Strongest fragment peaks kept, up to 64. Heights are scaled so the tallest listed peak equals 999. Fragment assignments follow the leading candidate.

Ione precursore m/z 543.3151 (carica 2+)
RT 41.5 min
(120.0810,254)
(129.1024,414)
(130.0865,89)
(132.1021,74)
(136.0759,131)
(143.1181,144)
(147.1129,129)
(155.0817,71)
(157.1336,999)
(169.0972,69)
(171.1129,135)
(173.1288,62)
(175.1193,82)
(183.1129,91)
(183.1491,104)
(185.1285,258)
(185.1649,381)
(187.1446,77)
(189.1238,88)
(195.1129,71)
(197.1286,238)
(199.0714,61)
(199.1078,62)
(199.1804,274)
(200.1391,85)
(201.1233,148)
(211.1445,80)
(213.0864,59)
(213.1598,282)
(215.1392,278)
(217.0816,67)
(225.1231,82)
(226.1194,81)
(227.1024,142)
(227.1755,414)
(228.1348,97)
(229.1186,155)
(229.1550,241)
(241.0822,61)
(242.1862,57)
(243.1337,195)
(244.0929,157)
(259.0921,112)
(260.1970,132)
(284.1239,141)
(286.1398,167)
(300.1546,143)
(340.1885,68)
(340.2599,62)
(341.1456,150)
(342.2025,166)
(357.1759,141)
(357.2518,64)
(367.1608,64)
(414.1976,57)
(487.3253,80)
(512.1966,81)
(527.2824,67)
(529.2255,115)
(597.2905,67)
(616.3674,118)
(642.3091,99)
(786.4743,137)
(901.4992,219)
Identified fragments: 147.1129 [y1 +K], 260.1970 [y2 +L], 487.3253 [y4 +NI], 616.3674 [y5 +E], 786.4743 [y7 +GL], 901.4992 [y8 +D], 185.1285 [b2 +AL], 300.1546 [b3 +D], 357.1759 [b4 +G], 129.1024 [y1-H2O], 130.0865 [y1-NH3], 242.1862 [y2-H2O], 157.1336 [a2], 286.1398 [int(LDG)], 414.1976 [int(GLEN)]
Best hit: ALDGLENILK (75%); or ALDGIENILK (25%)

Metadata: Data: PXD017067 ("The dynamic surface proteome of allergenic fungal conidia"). Recorded for this sample: organism: Alternaria alternata; material: resting conidia. Digestion was done with trypsin. Instrument used: Q Exactive.